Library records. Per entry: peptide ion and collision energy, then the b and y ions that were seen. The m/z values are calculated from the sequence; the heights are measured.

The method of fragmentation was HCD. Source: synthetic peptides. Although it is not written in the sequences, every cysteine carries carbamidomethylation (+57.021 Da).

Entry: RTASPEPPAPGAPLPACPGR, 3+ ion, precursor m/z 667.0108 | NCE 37
175.119|4 "y1", 257.143|1 "b5^2", 321.664|3 "b6^2", 329.160|20 "y6^2", 329.193|11 "y3",
370.190|10 "b7^2", 385.703|1 "y7^2", 416.225|9 "b4", 418.717|8 "b8^2", 434.229|4 "y8^2",
454.235|5 "b9^2", 489.224|9 "y4", 502.762|1 "b10^2", 513.278|2 "b5", 531.272|3 "b11^2",
546.785|6 "y11^2", 560.261|9 "y5", 566.791|2 "b12^2", 615.317|7 "b13^2", 642.321|100 "b6",
657.314|97 "y6", 679.356|8 "y14^2", 739.373|7 "b7", 770.398|9 "y7", 836.426|3 "b8",
867.451|80 "y8", 907.463|46 "b9", 938.488|5 "y9", 995.509|13 "y10", 1061.537|5 "b11",
1092.562|29 "y11", 1132.575|11 "b12", 1163.599|4 "y12", 1260.652|3 "y13", 1342.711|1 "b14"

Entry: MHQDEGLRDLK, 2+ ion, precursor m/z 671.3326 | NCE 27
147.113|51 "y1", 260.197|40 "y2", 269.107|100 "b2", 397.165|22 "b3", 512.192|15 "b4",
537.283|14 "y9^2", 541.738|19 "b9^2", 598.280|26 "b10^2", 605.812|68 "y10^2", 701.430|15 "y6",
830.473|22 "y7", 945.500|24 "y8", 1073.559|68 "y9", 1082.468|46 "b9", 1195.552|29 "b10"

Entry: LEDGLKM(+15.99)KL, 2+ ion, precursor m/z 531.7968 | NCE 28
132.102|37 "y1", 243.134|77 "b2", 260.197|12 "y2", 353.220|13 "y6^2", 358.161|18 "b3",
407.232|12 "y3", 410.733|40 "y7^2", 466.250|50 "b8^2", 475.255|88 "y8^2", 535.327|19 "y4",
705.433|30 "y6", 820.460|100 "y7", 931.492|10 "b8", 949.502|31 "y8"

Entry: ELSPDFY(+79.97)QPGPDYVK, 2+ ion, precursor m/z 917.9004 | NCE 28
147.113|8 "y1", 243.134|9 "b2", 246.181|7 "y2", 330.166|3 "b3", 409.245|8 "y3",
621.324|8 "y5", 647.281|3 "y10^2", 678.346|4 "y6", 753.321|100 "y12^2", 775.398|78 "y7",
796.837|26 "y13^2", 903.457|7 "y8", 1146.487|22 "y9", 1293.555|16 "y10", 1408.582|9 "y11",
1505.635|16 "y12", 1592.667|3 "y13"

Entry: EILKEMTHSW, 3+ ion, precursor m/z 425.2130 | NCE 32
205.097|81 "y1", 243.134|5 "b2", 292.129|97 "y2", 429.188|85 "y3", 459.711|91 "y7^2",
516.253|28 "y8^2", 530.236|79 "y4", 661.276|49 "y5", 790.319|100 "y6", 918.414|23 "y7"

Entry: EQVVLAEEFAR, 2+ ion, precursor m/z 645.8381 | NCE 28
175.119|5 "y1", 246.156|4 "y2", 258.108|61 "b2", 357.177|35 "b3", 393.224|9 "y3",
418.219|2 "y7^2", 456.245|11 "b4", 467.753|3 "y8^2", 522.267|13 "y4", 569.329|3 "b5",
640.366|1 "b6", 651.310|31 "y5", 722.347|86 "y6", 835.431|100 "y7", 934.499|62 "y8",
1033.568|39 "y9"

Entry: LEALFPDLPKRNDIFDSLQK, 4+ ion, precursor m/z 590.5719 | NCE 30
147.113|6 "y1", 243.134|28 "b2", 275.171|3 "y2", 314.171|22 "b3", 427.255|7 "b4",
475.287|8 "y4", 487.600|13 "y12^3", 525.295|11 "y13^3", 574.324|10 "b5", 590.314|19 "y5",
590.658|3 "b15^3", 595.988|50 "y15^3", 645.011|31 "y16^3", 682.370|3 "y11^2", 706.385|2 "y18^3",
730.896|62 "y12^2", 737.383|5 "y6", 755.407|2 "b13^2", 786.403|5 "b7", 787.438|23 "y13^2",
844.952|18 "y14^2", 850.467|2 "y7", 893.478|100 "y15^2", 967.013|20 "y16^2", 986.512|2 "b17^2",
1023.555|2 "y17^2"

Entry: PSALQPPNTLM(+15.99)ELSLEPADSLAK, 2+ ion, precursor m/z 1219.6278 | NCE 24
218.150|1 "y2", 256.129|7 "b3", 369.213|8 "b4", 418.266|7 "y4", 497.272|55 "b5",
533.293|1 "y5", 594.325|7 "b6", 701.383|26 "y7", 805.420|3 "b8", 830.425|9 "y8",
906.468|2 "b9", 943.509|3 "y9", 971.496|100 "y18^2", 1019.552|3 "b10", 1030.542|9 "y10",
1035.525|7 "y19^2", 1143.626|3 "y11", 1166.587|1 "b11", 1272.668|3 "y12", 1295.630|3 "b12",
1408.714|3 "b13", 1419.704|3 "y13", 1532.788|3 "y14", 1608.830|3 "b15", 1737.873|8 "b16",
1844.931|3 "y17", 1941.984|38 "y18"

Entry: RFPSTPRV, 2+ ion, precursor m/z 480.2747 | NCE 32
118.086|16 "y1", 304.177|20 "b2", 328.690|19 "y6^2", 371.240|10 "y3", 402.224|3 "y7^2",
421.735|56 "b7^2", 488.262|12 "b4", 559.320|25 "y5", 589.309|89 "b5", 656.373|100 "y6",
686.362|5 "b6", 803.441|54 "y7"

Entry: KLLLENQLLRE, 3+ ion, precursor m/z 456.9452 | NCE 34
148.060|3 "y1", 242.186|5 "b2", 265.668|1 "y4^2", 299.202|2 "b5^2", 304.162|26 "y2",
355.270|19 "b3", 356.224|5 "b6^2", 417.246|100 "y3", 420.253|2 "b7^2", 468.354|27 "b4",
530.330|51 "y4", 597.397|15 "b5", 658.388|9 "y5", 711.440|5 "b6", 772.431|4 "y6",
839.499|5 "b7"

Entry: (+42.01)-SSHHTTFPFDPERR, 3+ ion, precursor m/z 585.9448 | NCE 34
166.114|16 "y2^2", 175.119|14 "y1", 279.161|100 "y4^2", 331.220|5 "y2", 336.675|1 "y5^2",
347.151|1 "b6^2", 354.141|18 "b3", 458.735|10 "y7^2", 469.212|3 "b8^2", 491.200|9 "b4",
532.270|3 "y8^2", 557.315|22 "y4", 582.793|5 "y9^2", 592.247|4 "b5", 633.317|22 "y10^2",
672.342|2 "y5", 701.847|24 "y11^2", 770.376|1 "y12^2", 819.411|1 "y6", 840.363|4 "b7",
916.464|4 "y7", 1199.512|4 "b10"